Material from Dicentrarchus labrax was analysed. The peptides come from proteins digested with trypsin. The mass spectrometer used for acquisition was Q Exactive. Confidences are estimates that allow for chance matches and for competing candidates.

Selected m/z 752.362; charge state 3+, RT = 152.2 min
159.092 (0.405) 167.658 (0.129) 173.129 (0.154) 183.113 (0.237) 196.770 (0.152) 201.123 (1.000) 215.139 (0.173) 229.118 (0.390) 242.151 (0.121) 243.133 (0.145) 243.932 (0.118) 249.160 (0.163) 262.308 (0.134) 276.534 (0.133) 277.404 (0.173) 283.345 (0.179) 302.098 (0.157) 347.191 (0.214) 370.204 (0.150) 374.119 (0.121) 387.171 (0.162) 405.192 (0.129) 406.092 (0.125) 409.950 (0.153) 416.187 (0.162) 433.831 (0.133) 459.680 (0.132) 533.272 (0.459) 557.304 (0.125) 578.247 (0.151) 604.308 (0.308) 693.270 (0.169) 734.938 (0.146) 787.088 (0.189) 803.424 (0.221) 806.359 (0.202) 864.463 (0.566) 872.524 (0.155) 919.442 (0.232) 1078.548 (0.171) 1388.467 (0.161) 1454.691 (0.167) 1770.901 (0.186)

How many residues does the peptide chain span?
A total of 19 residues.

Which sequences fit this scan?
DLYDADLLEEDVIFAWAEK, secure, 99%

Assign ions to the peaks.
y3	347.191
y4	533.272
y5	604.308
y7	864.463
y9	1078.548
b2	229.118
b5	578.247
b6	693.270
b7	806.359
b8	919.442
a2	201.123
internal-LE-CO	215.139
internal-LE	243.133
internal-DAD	302.098
internal-EED	374.119
internal-FAW	405.192
imm. W	159.092

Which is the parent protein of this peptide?
Eukaryotic translation initiation factor 5 (eif5, A0A8C4DTQ0), residues 335 to 353.

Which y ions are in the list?
y3, y4, y5, y7 and y9.